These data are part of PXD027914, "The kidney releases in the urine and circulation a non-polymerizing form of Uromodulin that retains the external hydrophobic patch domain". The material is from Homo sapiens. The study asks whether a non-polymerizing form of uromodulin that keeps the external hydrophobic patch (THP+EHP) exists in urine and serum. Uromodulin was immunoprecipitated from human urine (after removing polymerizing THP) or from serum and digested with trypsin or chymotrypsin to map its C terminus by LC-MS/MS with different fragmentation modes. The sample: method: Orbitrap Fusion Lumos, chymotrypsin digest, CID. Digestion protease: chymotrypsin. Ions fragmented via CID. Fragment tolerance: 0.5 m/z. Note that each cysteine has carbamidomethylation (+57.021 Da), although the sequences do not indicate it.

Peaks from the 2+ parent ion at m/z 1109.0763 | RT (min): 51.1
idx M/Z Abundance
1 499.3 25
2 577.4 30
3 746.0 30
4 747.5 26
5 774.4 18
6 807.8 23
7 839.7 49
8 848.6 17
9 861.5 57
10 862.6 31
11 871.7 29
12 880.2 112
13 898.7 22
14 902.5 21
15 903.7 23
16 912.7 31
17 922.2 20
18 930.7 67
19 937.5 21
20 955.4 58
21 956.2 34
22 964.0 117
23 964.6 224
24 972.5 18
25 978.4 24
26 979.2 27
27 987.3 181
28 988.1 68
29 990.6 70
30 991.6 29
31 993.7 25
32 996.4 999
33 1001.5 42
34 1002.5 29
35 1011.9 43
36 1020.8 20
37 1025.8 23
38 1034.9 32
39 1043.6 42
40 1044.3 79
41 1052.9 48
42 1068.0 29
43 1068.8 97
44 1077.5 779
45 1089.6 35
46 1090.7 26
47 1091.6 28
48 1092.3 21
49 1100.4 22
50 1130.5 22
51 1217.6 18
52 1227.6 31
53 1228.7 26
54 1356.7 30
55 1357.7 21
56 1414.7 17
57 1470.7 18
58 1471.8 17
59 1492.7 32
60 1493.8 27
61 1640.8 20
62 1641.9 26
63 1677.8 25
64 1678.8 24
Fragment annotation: 577.4 (y5+) | 747.5 (y7+) | 861.5 (y8+) | 862.6 (y8+ isotope) | 987.3 (y18-H2O++) | 990.6 (y9+) | 991.6 (y9+ isotope) | 996.4 (y18++) | 1089.6 (y10+) | 1090.7 (y10+ isotope) | 1217.6 (y11+) | 1227.6 (b11+) | 1228.7 (b11+ isotope) | 1356.7 (b12+) | 1357.7 (b12+ isotope) | 1470.7 (b13+) | 1471.8 (b13+ isotope) | 1492.7 (y13+) | 1493.8 (y13+ isotope) | 1640.8 (b15+) | 1677.8 (y15+) | 1678.8 (y15+ isotope)
Assignment: ILPSEGKM[Oxidation]QQVENGLSEKTL
Estimated confidence: 99%
Mass error: +1.0 ppm | Share of listed intensity explained: 41% | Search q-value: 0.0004 | From protein: Plasma serine protease inhibitor (SERPINA5, P05154) | Organism: Homo sapiens | Measured neutral mass: 2216.138 Da | Order taken from the database: P3-E5, G6-K7, M8-Q9, G14-L15, S16-L20